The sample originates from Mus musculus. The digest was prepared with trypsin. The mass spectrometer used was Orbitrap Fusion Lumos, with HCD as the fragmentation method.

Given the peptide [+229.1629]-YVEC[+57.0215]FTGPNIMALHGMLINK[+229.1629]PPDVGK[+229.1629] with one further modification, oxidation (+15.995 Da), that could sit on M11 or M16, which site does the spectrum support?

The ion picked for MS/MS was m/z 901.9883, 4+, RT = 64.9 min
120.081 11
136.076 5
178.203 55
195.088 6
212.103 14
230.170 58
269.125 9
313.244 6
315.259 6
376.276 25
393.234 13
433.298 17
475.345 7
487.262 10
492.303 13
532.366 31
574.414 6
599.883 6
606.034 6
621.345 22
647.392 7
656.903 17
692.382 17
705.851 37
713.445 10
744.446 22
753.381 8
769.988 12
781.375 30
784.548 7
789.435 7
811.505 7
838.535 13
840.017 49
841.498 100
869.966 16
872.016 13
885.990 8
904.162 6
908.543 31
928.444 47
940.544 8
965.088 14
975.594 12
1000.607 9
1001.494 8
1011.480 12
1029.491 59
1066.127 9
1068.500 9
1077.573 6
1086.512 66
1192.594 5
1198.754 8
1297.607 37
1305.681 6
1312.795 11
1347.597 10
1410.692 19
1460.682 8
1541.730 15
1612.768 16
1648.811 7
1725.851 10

With the modification on M16 there is a fit to y12 2+ at 872.016, b11 at 1541.730 and b12 at 1612.768; with it on M11 there is not. The site is M16, that is, [+229.1629]-YVEC[+57.0215]FTGPNIMALHGM[+15.9949]LINK[+229.1629]PPDVGK[+229.1629].

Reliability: high
Assigned peaks: 376.276: y1 | 433.298: y2 | 532.366: y3 | 647.392: y4 | 744.446: y5 | 841.498: y6 | 1198.754: y7 | 599.883: y7 2+ | 1312.795: y8 | 656.903: y8 2+ | 713.445: y9 2+ | 769.988: y10 2+ | 872.016: y12 2+ | 940.544: y13 2+ | 393.234: b1 | 492.303: b2 | 621.345: b3 | 781.375: b4 | 928.444: b5 | 1029.491: b6 | 1086.512: b7 | 1297.607: b9 | 1410.692: b10 | 1541.730: b11 | 1612.768: b12 | 1725.851: b13 | 840.017: y12-CH4SO 2+ | 908.543: y13-CH4SO 2+ | 1011.480: b6-H2O | 1068.500: b7-H2O | 753.381: a4 | 1001.494: a6 | 885.990: p-CH4SO 4+ | 195.088: internal HG | 212.103: internal PN | 269.125: internal GPN | 120.081: F immonium | 136.076: Y immonium | 230.170: intact tag